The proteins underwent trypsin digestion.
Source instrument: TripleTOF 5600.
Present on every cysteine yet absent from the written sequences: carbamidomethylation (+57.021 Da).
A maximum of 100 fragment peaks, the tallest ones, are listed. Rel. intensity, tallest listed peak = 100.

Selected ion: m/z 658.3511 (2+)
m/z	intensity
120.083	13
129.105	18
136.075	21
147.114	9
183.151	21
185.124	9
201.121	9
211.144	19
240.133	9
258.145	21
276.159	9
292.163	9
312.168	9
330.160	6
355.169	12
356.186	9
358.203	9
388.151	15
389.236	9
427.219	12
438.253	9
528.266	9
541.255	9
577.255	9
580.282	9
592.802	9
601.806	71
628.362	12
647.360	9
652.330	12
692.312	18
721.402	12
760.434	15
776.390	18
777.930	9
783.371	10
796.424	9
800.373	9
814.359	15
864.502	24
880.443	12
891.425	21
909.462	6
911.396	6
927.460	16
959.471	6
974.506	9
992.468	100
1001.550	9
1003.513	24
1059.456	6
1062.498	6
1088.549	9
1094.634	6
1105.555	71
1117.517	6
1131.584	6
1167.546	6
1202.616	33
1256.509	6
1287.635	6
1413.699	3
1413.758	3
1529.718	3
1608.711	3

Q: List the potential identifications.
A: IPLTDNCLIEK
Estimated probability: 99%

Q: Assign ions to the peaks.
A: {"992.47": "y8", "601.81": "y10(2+)", "1105.56": "y9", "1202.62": "y10", "183.15": "a2", "258.15": "y2-18", "891.43": "y7", "211.14": "b2", "776.39": "y6", "927.46": "b8", "427.22": "int(PLTD)", "276.16": "y2", "147.11": "y1", "389.24": "y3", "592.80": "y10-18(2+)", "1088.55": "y9-17", "909.46": "b8-18"}

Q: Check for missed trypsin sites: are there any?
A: No site was missed.

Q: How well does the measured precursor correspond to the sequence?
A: m/z (calc) = 658.3499; error = +1.8 ppm.

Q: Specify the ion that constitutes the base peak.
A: m/z 992.468 corresponds to y8, i.e. the last 8 residues (TDNCLIEK), charge 1+.